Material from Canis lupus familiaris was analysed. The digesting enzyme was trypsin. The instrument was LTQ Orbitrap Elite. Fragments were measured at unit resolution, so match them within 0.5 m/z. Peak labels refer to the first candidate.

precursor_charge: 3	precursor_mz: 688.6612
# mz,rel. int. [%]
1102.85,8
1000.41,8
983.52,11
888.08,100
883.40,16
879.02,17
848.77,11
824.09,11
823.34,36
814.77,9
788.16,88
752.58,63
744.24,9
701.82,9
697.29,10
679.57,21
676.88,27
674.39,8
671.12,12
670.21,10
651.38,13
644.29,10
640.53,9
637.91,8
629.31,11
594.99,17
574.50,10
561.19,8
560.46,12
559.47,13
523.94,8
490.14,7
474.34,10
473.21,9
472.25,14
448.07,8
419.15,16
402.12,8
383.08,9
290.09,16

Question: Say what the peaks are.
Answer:
mz,ion
402.12,y3
697.29,y6
883.40,y7
523.94,y8^2
559.47,y9^2
594.99,y10^2
651.38,y11^2
701.82,y12^2
752.58,y13^2
788.16,y14^2
823.34,y15^2
888.08,y16^2
290.09,b2
419.15,b3
490.14,b4
561.19,b5
474.34,b9^2
879.02,y16-H2O^2
472.25,b4-H2O
644.29,b6-H2O
1000.41,b10-H2O

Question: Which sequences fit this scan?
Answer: C(cam)EEAATTIAAYWHGTQVR (confidence 0.99)

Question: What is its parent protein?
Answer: Unconventional myosin-Ib (MYO1B, A0A8C0SSU8), residues 779 to 796.